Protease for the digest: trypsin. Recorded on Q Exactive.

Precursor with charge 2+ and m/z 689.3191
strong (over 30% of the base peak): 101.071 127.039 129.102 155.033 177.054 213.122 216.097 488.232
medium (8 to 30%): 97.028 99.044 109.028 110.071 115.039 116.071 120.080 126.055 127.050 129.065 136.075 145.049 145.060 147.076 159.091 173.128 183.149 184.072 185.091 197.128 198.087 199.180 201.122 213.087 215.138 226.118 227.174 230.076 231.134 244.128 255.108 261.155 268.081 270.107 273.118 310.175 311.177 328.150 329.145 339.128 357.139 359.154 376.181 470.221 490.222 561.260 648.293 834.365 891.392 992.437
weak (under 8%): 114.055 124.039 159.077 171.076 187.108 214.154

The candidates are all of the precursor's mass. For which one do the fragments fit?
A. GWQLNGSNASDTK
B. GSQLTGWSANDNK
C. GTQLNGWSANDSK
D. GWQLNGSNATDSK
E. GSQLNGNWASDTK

Option B.

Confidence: confident
Annotated peaks: 101.071 -> imm(Q), 127.050 -> b2-H2O, 129.102 -> y1-H2O, 145.060 -> b2, 159.091 -> imm(W), 244.128 -> y2-NH3, 255.108 -> b3-H2O, 261.155 -> y2, 273.118 -> b3, 359.154 -> y3-NH3, 376.181 -> y3, 470.221 -> b5-NH3, 490.222 -> y4, 561.260 -> y5, 648.293 -> y6, 834.365 -> y7, 891.392 -> y8, 992.437 -> y9